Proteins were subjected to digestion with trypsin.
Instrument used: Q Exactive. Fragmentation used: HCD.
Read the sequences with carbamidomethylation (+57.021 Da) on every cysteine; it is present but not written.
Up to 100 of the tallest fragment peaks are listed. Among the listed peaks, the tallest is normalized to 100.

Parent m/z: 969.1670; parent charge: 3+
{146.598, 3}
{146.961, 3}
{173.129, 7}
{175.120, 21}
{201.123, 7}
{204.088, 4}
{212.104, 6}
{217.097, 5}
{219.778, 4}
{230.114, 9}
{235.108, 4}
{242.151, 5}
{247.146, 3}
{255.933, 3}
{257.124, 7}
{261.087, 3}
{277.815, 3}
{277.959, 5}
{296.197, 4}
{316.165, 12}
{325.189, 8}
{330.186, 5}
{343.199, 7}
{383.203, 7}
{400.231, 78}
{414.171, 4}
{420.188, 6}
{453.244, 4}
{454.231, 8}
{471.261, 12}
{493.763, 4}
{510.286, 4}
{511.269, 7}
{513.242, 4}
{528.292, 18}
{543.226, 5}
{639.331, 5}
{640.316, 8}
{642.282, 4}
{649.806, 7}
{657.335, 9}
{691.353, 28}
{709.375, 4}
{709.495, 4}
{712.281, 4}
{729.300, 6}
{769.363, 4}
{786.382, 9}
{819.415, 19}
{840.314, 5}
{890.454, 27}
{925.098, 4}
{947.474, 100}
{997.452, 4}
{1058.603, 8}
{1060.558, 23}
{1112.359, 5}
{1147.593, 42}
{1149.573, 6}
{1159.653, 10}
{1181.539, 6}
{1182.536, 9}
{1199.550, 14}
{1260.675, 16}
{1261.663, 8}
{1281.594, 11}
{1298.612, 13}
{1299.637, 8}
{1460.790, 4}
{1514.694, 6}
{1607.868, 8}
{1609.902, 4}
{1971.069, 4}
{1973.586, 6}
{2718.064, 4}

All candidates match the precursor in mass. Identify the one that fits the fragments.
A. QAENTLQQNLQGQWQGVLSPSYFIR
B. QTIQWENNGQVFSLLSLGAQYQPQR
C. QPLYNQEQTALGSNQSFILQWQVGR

QTIQWENNGQVFSLLSLGAQYQPQR, labeled B. Matched b and y ion counts: 2 for A, 19 for B and 1 for C.

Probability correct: 0.99
Ions assigned: 173.129 [int SL-CO], 175.120 [y1], 201.123 [int SL], 212.104 [b2-H2O], 217.097 [int FS-H2O], 230.114 [b2], 235.108 [int FS], 242.151 [int IQ], 247.146 [int VF], 257.124 [int GAQ], 325.189 [b3-H2O], 343.199 [b3], 383.203 [y3-NH3], 400.231 [y3], 420.188 [int QYQ], 453.244 [b4-H2O], 454.231 [b4-NH3], 471.261 [b4], 511.269 [y4-NH3], 528.292 [y4], 639.331 [b5-H2O], 640.316 [b5-NH3], 657.335 [b5], 691.353 [y5], 769.363 [b6-NH3], 786.382 [b6], 819.415 [y6], 890.454 [y7], 947.474 [y8], 997.452 [b8-NH3], 1060.558 [y9], 1147.593 [y10], 1181.539 [b10-H2O], 1182.536 [b10-NH3], 1199.550 [b10], 1260.675 [y11], 1281.594 [b11-NH3], 1298.612 [b11], 1460.790 [y13], 1514.694 [b13-H2O], 1607.868 [y14]